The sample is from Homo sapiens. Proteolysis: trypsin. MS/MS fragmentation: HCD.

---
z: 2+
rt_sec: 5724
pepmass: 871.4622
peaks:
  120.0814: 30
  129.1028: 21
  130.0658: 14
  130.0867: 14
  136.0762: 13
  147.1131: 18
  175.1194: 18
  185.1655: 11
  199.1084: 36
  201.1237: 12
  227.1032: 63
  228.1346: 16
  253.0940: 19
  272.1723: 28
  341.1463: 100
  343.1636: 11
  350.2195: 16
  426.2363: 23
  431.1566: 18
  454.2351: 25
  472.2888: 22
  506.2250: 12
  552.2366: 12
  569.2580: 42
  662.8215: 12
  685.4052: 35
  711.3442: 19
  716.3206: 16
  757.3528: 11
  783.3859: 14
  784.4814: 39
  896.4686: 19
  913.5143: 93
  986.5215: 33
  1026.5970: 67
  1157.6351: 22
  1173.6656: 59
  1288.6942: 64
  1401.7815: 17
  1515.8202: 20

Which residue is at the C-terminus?
It is arginine (R).

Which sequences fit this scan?
PENLDFIEVNVSLPR
Reliability: secure

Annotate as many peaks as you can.
341.1463 -> b3, 913.5143 -> y8, 1026.5970 -> y9, 1288.6942 -> y11, 227.1032 -> b2, 1173.6656 -> y10, 569.2580 -> b5, 199.1084 -> a2, 685.4052 -> y6, 120.0814 -> immonium F, 272.1723 -> y2, 454.2351 -> b4, 426.2363 -> a4, 472.2888 -> y4, 1515.8202 -> y13, 175.1194 -> y1, 1401.7815 -> y12, 716.3206 -> b6, 228.1346 -> NL internal, 201.1237 -> SL internal, 552.2366 -> b5-NH3, 343.1636 -> NLD internal

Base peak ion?
Assignment for m/z 341.1463: b3, i.e. the first 3 residues (PEN), charge 1+.

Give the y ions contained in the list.
y1, y2, y4, y6, y8, y9, y10, y11, y12 and y13.

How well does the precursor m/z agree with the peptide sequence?
The calculated value is m/z 871.4596, and the resulting error is +3.0 ppm.

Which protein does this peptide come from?
Leukocyte elastase inhibitor (SERPINB1, P30740), residues 261 to 275.